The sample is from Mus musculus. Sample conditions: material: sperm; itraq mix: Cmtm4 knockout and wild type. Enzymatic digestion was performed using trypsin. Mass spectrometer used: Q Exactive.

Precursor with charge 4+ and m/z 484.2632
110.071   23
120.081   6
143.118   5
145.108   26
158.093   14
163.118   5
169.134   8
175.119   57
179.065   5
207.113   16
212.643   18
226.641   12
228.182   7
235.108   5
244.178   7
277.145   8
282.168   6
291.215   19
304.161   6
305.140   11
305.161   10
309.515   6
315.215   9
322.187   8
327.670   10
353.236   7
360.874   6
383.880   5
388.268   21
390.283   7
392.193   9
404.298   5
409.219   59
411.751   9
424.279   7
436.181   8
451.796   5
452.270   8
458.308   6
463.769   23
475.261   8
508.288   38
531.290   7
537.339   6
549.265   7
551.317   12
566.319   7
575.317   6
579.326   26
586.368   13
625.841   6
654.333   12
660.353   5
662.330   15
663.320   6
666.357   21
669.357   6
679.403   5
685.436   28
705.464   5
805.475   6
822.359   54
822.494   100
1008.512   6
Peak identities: y1 +R at 175.119, y2 +F at 322.187, y3 +S at 409.219, y4 +V at 508.288, y5 +A at 579.326, y6 +S at 666.357, y10 at 1008.512, b1 +[+144.1021]-V at 244.178, b2 +A at 315.215, b3 +H at 452.270, b3(2+) at 226.641, b5 +SD at 654.333, b5(2+) at 327.670, b6(2+) +K[+144.1021] at 463.769, b6(3+) at 309.515, b8(3+) +PG at 360.874, y1-17 at 158.093, y2-17 at 305.161, y3-17 at 392.193, b9-18(2+) at 575.317, b10-18(2+) at 625.841, b11-18(2+) at 669.357, a3 at 424.279, int. SF-28 at 207.113, int. SF at 235.108, int. SDK[+144.1021] at 475.261, imm. H at 110.071, imm. F at 120.081, intact tag at 145.108
Suggested sequence: [+144.1021]-VAHSDK[+144.1021]PGSTSAVSFR (99%)
PTMs: an iTRAQ 4-plex tag on the N-terminus and an iTRAQ 4-plex tag on K6; Precursor mass error: -1.2 ppm; Share of listed intensity explained: 50%; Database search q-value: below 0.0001; Organism: Mus musculus; Observed mass: 1933.024 Da; Order taken from the database: S4-D5, P7-G8, S9-T10